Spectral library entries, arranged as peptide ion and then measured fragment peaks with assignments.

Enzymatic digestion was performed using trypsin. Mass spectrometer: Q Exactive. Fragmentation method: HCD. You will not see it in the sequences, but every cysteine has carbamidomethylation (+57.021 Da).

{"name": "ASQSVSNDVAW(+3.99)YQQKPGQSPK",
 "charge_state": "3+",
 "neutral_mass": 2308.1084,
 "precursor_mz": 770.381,
 "mz_array": [181.061, 185.092, 187.108, 198.088, 201.087, 202.083, 216.098, 226.155, 230.077, 239.150, 240.134, 244.166, 256.130, 259.092, 262.119, 269.125, 272.126, 283.141, 285.120, 292.130, 297.157, 300.083, 317.110, 329.146, 331.198, 338.187, 352.163, 353.146, 356.159, 369.697, 370.170, 374.171, 383.693, 385.173, 388.184, 416.178, 426.201, 443.237, 454.194, 493.263, 516.278, 525.233, 595.323, 596.319, 613.234, 613.332, 669.333, 726.353, 741.433, 783.378, 852.469, 869.488, 898.405, 919.455, 979.536, 980.522, 997.532, 1027.448, 1156.493, 1160.607, 1333.663, 1334.652, 1350.687, 1421.714],
 "intensity_array": [7, 32, 9, 22, 7, 12, 18, 6, 8, 6, 10, 24, 22, 6, 9, 9, 6, 10, 8, 6, 5, 6, 50, 11, 18, 7, 7, 9, 15, 6, 13, 6, 10, 7, 9, 17, 13, 28, 13, 7, 7, 6, 11, 6, 5, 100, 18, 12, 23, 35, 9, 7, 17, 6, 6, 16, 12, 14, 19, 20, 6, 8, 11, 18],
 "label": ["", "", "", "", "", "", "", "y2-H2O", "", "", "", "y2", "", "", "", "b3-H2O", "", "PGQ internal", "", "", "", "", "SND internal", "NDV internal", "y3", "", "", "", "b4-H2O", "", "", "b4", "", "", "SVSN internal", "VSND internal", "", "", "", "", "y5", "", "y6-H2O", "", "", "y6", "", "", "y7", "", "y8-NH3", "y8", "", "", "y9-H2O", "y9-NH3", "y9", "", "", "y10", "y11-NH3", "", "y11", "y12"]}
Chance of being right: 90%